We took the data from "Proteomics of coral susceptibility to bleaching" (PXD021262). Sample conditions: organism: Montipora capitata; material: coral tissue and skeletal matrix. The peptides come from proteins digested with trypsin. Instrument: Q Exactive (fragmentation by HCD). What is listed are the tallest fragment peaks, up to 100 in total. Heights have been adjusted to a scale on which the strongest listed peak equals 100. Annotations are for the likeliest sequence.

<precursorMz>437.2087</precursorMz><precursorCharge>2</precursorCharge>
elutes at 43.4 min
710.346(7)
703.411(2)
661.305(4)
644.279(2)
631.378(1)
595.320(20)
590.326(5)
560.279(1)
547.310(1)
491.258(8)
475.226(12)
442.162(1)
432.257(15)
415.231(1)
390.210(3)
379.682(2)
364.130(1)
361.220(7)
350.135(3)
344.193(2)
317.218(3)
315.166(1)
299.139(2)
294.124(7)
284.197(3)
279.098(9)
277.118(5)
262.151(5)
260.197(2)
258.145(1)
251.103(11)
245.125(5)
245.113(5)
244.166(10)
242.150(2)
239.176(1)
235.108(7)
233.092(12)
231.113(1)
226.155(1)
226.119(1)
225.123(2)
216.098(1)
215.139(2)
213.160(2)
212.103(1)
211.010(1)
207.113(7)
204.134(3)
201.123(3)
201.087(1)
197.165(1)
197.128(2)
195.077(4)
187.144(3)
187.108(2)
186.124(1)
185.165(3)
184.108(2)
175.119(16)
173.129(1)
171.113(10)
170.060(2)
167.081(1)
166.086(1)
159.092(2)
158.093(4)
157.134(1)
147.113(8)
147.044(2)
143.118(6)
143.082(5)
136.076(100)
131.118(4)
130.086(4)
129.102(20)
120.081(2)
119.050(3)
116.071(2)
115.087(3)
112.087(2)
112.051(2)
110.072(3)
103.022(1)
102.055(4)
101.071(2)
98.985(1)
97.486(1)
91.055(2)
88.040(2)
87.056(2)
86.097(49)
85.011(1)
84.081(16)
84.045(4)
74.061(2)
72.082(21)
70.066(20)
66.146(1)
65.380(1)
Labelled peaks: [(175.119, "y(1) +R"), (262.151, "y(2) +S"), (361.220, "y(3) +V"), (432.257, "y(4) +A"), (595.320, "y(5) +Y"), (710.346, "y(6) +D"), (279.098, "b(2) +YD"), (442.162, "b(3) +Y"), (158.093, "y(1)-NH3"), (245.125, "y(2)-NH3"), (344.193, "y(3)-NH3"), (415.231, "y(4)-NH3"), (251.103, "a(2)"), (258.145, "int(AVS)"), (350.135, "int(DYA)"), (72.082, "imm(V)"), (88.040, "imm(D)"), (112.087, "imm(R-NH3)"), (136.076, "imm(Y)")]
First choice: YDYAVSR
Probability: 99%
Modifications: none
Chemical formula: C39H56N10O13
Monoisotopic mass: 872.4028 Da
Mass error: +0.0 ppm
Precursor neutral mass: 872.403 Da